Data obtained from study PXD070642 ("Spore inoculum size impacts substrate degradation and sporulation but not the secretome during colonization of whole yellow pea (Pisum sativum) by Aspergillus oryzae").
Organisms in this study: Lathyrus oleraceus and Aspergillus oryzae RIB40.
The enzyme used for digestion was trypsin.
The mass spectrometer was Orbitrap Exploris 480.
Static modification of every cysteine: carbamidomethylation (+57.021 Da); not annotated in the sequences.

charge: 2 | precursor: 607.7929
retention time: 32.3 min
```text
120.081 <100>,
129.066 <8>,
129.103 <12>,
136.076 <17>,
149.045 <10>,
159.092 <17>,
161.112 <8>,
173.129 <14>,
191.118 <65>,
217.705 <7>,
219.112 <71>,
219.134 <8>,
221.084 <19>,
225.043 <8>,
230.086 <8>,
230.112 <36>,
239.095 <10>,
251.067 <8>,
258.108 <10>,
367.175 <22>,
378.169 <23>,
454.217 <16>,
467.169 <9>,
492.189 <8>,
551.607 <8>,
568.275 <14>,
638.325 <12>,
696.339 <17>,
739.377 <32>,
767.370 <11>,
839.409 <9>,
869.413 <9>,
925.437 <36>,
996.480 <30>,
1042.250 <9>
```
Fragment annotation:
* 120.081 = immonium F
* 129.066 = internal AG
* 191.118 = a2
* 219.112 = b2
* 230.112 = y2
* 258.108 = internal AGE
* 367.175 = y3
* 454.217 = y9-H2O 2+
* 638.325 = y6
* 739.377 = y7
* 925.437 = y9
* 996.480 = y10
Possible identities:
1. FAAGETSAIHPN - 0.99
PTMs: none
Monoisotopic mass: 1213.5728 Da
Explained intensity: 62%
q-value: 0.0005
Protein match: Aminopeptidase (AO090023000645, Q2UGZ9)
Taxon: Aspergillus oryzae